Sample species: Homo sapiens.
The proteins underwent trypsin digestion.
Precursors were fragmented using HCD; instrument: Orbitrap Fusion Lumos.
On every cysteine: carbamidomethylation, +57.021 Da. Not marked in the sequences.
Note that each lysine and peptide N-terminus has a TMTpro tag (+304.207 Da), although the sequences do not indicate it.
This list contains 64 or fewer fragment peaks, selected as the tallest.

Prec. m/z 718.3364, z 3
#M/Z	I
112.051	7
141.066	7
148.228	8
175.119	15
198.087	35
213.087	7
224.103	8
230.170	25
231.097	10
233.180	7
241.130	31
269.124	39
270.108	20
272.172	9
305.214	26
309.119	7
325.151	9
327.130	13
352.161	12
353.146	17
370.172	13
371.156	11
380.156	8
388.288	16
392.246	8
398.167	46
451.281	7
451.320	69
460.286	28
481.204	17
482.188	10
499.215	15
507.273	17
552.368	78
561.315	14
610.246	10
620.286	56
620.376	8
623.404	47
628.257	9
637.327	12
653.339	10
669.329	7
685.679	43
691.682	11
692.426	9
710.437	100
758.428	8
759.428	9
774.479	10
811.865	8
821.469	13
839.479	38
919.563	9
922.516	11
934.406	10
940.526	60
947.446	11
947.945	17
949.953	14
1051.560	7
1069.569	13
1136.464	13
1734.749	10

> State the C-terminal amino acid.
Lysine [K].

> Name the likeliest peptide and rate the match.
SDQDS(ph)DSDQPSRK
ID confidence: 99%
Could also be: -

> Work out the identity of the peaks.
305.214,cleaved tag
392.246,b1
451.281,y5-18^2
451.320,y1
460.286,y5^2
507.273,b2
561.315,y7^2
653.339,y9-98^2
685.679,prec-98^3
774.479,y4-17
919.563,y5
934.406,b6-98
1136.464,b8-98

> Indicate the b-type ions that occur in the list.
b1 and b2.